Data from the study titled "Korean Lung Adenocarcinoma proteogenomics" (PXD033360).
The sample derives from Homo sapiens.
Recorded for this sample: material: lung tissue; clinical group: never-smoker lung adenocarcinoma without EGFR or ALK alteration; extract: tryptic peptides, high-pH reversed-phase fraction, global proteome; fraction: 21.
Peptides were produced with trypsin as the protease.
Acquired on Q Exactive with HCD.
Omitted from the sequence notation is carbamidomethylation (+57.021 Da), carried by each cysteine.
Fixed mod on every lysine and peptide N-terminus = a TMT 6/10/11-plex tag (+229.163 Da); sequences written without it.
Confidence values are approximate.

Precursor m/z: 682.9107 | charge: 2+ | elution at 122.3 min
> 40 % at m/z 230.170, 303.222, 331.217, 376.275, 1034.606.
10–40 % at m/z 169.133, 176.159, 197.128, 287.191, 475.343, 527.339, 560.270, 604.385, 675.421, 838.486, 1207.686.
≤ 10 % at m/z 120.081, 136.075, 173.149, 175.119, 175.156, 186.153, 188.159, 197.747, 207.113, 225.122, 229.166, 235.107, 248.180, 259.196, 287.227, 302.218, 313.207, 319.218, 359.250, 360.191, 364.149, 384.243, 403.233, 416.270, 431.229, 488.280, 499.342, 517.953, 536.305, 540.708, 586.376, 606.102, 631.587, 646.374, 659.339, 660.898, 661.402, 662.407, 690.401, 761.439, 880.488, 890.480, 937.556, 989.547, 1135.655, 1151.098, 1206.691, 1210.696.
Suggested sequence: TPVYAEVK
Confidence in the match: 99%
Monoisotopic mass: 1363.8117 Da
Error: -3.6 ppm
Explained intensity: 79%
Order taken from the database: none
Peak identities:
136.08	imm. Y
169.13	int PV-CO
197.13	int PV
207.11	int YA-CO
230.17	whole tag
235.11	int YA
303.22	a1+
331.22	b1+
359.25	y1-NH3+
360.19	int PVY
364.15	int YAE
376.28	y1+
431.23	int PVYA
475.34	y2+
499.34	a3+
527.34	b3+
560.27	int PVYAE
586.38	y3-H2O+
604.39	y3+
659.34	int PVYAEV
662.41	a4+
675.42	y4+
690.40	b4+
761.44	b5+
838.49	y5+
890.48	b6+
937.56	y6+
989.55	b7+
1034.61	y7+